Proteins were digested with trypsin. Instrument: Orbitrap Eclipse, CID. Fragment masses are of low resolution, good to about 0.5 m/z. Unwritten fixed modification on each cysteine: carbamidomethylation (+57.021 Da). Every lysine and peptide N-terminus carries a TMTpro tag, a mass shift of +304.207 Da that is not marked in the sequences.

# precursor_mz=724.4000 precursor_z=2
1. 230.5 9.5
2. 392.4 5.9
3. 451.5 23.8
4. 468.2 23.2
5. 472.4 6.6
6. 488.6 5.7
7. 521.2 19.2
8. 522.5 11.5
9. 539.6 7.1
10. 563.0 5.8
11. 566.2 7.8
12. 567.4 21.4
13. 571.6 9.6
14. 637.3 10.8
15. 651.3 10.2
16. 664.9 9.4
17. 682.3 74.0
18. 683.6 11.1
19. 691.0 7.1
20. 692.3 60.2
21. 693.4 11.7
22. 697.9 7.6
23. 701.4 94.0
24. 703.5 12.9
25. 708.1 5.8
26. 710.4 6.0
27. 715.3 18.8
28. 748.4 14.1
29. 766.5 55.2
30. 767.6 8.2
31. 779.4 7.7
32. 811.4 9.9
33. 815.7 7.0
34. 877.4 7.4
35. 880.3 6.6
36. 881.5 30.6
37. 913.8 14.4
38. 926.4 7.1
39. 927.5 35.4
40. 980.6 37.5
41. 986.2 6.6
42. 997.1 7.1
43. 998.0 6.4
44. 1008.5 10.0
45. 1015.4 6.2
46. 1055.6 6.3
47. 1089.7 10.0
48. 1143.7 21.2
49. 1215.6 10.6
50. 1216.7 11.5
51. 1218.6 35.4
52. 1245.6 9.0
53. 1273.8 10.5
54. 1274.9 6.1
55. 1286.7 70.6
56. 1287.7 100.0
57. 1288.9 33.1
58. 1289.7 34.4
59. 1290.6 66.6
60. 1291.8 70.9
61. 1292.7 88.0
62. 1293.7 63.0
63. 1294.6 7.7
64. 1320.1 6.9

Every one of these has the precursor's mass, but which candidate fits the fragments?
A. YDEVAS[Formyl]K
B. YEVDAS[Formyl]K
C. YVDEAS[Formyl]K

The answer is C, YVDEAS[Formyl]K.

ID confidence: 90%
Fragment assignments: 451.5 (y_1+), 637.3 (y_3+), 766.5 (y_4+), 881.5 (y_5+), 980.6 (y_6+), 468.2 (b_1+), 567.4 (b_2+), 682.3 (b_3+), 811.4 (b_4+), 748.4 (y_4-H2O+), 715.3 (p-H2O++), 767.6 (y_4+ 13C)